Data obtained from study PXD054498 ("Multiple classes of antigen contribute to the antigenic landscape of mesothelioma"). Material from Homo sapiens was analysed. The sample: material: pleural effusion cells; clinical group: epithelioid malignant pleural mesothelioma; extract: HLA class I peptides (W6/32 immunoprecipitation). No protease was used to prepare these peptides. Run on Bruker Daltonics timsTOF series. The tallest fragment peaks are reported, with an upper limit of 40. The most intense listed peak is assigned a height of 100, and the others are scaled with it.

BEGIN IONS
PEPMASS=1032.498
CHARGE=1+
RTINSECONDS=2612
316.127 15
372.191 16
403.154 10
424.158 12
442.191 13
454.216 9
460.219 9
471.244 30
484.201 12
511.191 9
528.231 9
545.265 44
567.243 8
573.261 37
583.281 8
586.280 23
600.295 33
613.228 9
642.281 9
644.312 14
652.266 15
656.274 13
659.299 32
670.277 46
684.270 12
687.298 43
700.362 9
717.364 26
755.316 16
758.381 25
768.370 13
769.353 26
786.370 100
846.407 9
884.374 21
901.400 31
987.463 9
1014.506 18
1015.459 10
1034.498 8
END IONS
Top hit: WESGINVDL (confidence 99%)
Modified residues: none | Theoretical neutral mass: 1031.4924 Da | Cleavages seen: 7 of 8 | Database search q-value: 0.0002 | Precursor neutral mass: 1031.491 Da | Order not fixed by the main ion series: G4-I5
What each peak is: 717.364: y7; 846.407: y8; 316.127: b2; 403.154: b3; 573.261: b5; 687.298: b6; 786.370: b7; 901.400: b8; 700.362: y7-NH3; 670.277: b6-NH3; 768.370: b7-H2O; 769.353: b7-NH3; 884.374: b8-NH3; 545.265: a5; 659.299: a6; 758.381: a7; 1015.459: precursor-NH3